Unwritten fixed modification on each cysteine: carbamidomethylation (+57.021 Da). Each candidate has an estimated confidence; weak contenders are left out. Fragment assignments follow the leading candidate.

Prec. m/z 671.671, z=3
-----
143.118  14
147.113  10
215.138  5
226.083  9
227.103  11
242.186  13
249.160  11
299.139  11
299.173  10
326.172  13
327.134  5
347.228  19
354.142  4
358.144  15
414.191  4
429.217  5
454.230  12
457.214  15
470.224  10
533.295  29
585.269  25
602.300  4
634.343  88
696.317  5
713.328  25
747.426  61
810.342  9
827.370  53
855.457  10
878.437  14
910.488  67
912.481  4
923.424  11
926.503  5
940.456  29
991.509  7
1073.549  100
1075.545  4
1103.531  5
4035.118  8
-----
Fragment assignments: 147.113 y1 | 347.228 y3 | 533.295 y5 | 634.343 y6 | 747.426 y7 | 910.488 y8 | 1073.549 y9 | 358.144 b3 | 457.214 b4 | 585.269 b5 | 713.328 b6 | 827.370 b7 | 940.456 b8 | 1103.531 b9 | 242.186 y2-H2O | 810.342 b7-NH3 | 923.424 b8-NH3 | 429.217 a4 | 215.138 IT internal | 227.103 PE internal | 299.139 YY-CO internal | 326.172 PEV internal | 327.134 YY internal | 454.230 PEVQ internal
Proposed sequence: MPEVQQNIYYITGESLK, almost certain, 98%
Mods: none
Chemical formula: C90H141N21O29S
Theoretical neutral mass: 2011.9925 Da
Explained intensity: 84%
Cleavages seen: 12 of 16
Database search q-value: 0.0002
Measured neutral mass: 2011.991 Da

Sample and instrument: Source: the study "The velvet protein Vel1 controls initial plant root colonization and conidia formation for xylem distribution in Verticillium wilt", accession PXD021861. The sample under study is from Verticillium dahliae JR2. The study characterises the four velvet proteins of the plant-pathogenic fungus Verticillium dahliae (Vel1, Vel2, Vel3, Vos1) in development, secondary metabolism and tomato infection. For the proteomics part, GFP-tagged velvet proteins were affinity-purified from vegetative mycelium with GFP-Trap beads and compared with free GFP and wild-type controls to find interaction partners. Sample details: strain: JR2; material: mycelium; medium: potato dextrose medium; time: 72 h growth; extract: GFP-Trap affinity pull-down. Enzymatic digestion was performed using trypsin. The instrument used was Q Exactive HF. Fragment peaks have been charge-reduced to 1+ wherever their charge could be determined.